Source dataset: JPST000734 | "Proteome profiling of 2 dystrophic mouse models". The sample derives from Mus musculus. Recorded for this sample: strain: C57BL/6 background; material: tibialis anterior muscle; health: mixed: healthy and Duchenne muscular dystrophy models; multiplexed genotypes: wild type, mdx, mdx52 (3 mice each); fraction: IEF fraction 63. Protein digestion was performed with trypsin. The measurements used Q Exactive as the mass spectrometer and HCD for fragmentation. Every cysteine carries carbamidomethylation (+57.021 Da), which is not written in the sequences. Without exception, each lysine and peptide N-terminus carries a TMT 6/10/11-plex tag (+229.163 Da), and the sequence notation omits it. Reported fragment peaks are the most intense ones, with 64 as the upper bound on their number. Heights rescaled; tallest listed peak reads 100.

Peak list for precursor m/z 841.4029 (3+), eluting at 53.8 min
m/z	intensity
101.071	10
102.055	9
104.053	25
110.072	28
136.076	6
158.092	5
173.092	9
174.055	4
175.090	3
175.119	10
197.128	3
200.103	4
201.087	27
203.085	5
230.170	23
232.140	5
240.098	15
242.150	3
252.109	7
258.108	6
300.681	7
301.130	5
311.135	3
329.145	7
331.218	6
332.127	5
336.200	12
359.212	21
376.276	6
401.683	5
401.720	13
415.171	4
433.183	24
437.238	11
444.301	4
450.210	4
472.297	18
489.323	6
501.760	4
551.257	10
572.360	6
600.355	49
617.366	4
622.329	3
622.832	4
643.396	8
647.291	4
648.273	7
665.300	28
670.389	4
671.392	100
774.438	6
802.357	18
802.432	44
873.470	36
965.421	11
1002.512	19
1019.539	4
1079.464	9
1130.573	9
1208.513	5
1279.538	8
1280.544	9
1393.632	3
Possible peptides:
#1 ELQAMAEQLAENYHNTW[+31.9898]GR: 0.90
Calculated mass: 2521.1859 Da; Precursor error: +0.4 ppm; Explained intensity: 89%; Protein: Ryanodine receptor 1 (Ryr1, E9PZQ0); Taxon: Mus musculus; Observed mass: 2521.187 Da
Labelled peaks: 101.07 = immonium Q | 102.06 = immonium E | 104.05 = immonium M | 110.07 = immonium H | 136.08 = immonium Y | 158.09 = y(1)-NH3 | 173.09 = internal-AE-CO | 175.09 = internal-AM-CO | 175.12 = y(1) | 200.10 = internal-QA | 201.09 = internal-AE | 203.09 = internal-AM | 230.17 = tag ion | 232.14 = y(2) | 240.10 = internal-EQ-H2O | 242.15 = internal-LQ | 252.11 = internal-HN | 258.11 = internal-EQ | 301.13 = internal-YH | 311.14 = internal-AEQ-H2O | 329.15 = internal-AEQ | 331.22 = a(1) | 332.13 = internal-MAE | 359.21 = b(1) | 401.68 = y(6)++ | 415.17 = internal-NYH | 433.18 = y(3)-NH3 | 444.30 = a(2) | 450.21 = y(3) | 472.30 = b(2) | 551.26 = y(4) | 572.36 = a(3) | 600.36 = b(3) | 643.40 = a(4) | 647.29 = y(5)-H2O | 648.27 = y(5)-NH3 | 665.30 = y(5) | 671.39 = b(4) | 774.44 = a(5) | 802.36 = y(6) | 802.43 = b(5) | 873.47 = b(6) | 965.42 = y(7) | 1002.51 = b(7) | 1079.46 = y(8) | 1130.57 = b(8) | 1208.51 = y(9) | 1279.54 = y(10) | 1280.54 = y(10) isotope